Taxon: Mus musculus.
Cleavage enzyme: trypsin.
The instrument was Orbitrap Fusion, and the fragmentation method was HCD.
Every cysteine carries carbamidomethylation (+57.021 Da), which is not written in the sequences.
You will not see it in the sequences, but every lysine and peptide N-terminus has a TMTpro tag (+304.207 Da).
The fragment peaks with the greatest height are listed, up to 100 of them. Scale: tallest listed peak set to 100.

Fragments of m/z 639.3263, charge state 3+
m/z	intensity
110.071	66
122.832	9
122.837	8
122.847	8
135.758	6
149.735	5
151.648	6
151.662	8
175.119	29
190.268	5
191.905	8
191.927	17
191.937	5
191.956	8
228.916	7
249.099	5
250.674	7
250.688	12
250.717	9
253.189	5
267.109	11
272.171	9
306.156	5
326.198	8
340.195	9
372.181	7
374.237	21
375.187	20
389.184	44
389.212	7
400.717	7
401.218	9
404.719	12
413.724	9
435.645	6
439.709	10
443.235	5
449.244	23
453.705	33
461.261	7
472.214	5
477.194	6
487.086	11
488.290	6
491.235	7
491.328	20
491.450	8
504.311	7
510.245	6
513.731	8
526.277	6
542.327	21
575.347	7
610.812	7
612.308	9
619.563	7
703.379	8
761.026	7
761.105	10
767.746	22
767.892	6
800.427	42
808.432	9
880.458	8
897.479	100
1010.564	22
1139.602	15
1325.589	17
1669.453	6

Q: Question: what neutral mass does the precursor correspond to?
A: Multiplying (m/z − 1.00728) by 3 gives a neutral mass of 1914.957 Da.

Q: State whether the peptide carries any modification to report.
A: Yes, it bears phosphorylation on S1.

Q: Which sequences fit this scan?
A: S(ph)PAHELPPSQEALR, 99%

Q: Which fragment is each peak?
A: 110.071: H immonium; 175.119: y_1; 249.099: int. HE-H2O; 267.109: int. HE; 306.156: int. PAH; 340.195: b_4-H3PO4++; 389.184: b_4++; 400.717: y_7++; 404.719: b_5-H3PO4++; 449.244: y_8++; 453.705: b_5++; 461.261: b_6-H3PO4++; 472.214: b_1; 488.290: y_4; 510.245: b_6++; 542.327: b_3-H3PO4; 612.308: a_3; 703.379: y_6; 800.427: y_7; 808.432: b_5-H3PO4; 880.458: y_8-NH3; 897.479: y_8; 1010.564: y_9; 1139.602: y_10

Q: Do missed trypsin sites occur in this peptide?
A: No missed cleavages.

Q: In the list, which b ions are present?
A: b1, b4, b5 and b6.

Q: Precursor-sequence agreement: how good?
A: Using the theoretical m/z of 639.3248, one obtains an error of +2.4 ppm.

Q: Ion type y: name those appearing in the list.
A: y1, y4, y6, y7, y8, y9 and y10.